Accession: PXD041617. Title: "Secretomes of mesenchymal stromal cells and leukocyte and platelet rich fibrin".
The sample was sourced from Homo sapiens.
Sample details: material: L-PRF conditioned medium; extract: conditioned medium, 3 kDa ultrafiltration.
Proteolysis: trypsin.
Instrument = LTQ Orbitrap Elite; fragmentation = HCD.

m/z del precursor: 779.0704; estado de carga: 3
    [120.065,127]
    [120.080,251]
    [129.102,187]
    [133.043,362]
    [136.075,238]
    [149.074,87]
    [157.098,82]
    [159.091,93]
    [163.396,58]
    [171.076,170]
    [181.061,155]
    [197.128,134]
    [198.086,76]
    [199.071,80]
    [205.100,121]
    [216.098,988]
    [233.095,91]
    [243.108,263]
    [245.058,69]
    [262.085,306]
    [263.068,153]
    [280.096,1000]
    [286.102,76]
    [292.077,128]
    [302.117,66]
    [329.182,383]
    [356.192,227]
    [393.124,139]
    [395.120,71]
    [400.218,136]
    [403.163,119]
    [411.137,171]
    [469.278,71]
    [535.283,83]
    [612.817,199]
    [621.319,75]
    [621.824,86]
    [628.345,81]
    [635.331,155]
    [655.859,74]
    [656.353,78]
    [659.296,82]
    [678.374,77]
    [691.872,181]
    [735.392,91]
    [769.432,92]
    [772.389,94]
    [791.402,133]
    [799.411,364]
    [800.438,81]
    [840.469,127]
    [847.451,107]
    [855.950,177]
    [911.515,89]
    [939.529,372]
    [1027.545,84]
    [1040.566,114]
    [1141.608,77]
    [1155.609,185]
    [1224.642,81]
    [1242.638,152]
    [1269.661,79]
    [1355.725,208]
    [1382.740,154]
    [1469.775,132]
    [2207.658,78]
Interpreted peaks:
120.065  y1
280.096  y2
411.137  y3
216.098  b2
329.182  b3
400.218  b4
769.432  b8
840.469  b9
939.529  b10
1155.609  b12
1242.638  b13
621.824  b13^2+
1355.725  b14
678.374  b14^2+
1469.775  b15
735.392  b15^2+
799.411  b16^2+
855.950  b17^2+
262.085  y2-H2O
393.124  y3-H2O
198.086  b2-H2O
199.071  b2-NH3
1224.642  b13-H2O
612.817  b13-H2O^2+
847.451  b17-NH3^2+
205.100  int TM-CO
233.095  int TM
243.108  int NQ
292.077  int MC[+57.0215]
356.192  int INQ
469.278  int INQL
133.043  Imm-C(cam)
What it could be: {"SQLAAAARAVTDSINQLITMC[+57.0215]T": 0.90}
Chemical formula: C96H167N29O34S2; Theoretical neutral mass: 2334.1672 Da; Precursor error: +9.5 ppm; Backbone bonds with an ion: 15 of 21; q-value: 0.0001; Protein: Talin-1 (TLN1, Q9Y490); Position in protein: 1333-1354; Taxon: Homo sapiens; Precursor neutral mass: 2334.189 Da; Termini: one end was not made by the enzyme; Order taken from the database: S1-Q2, A5-R8, T11-D12, I18-T19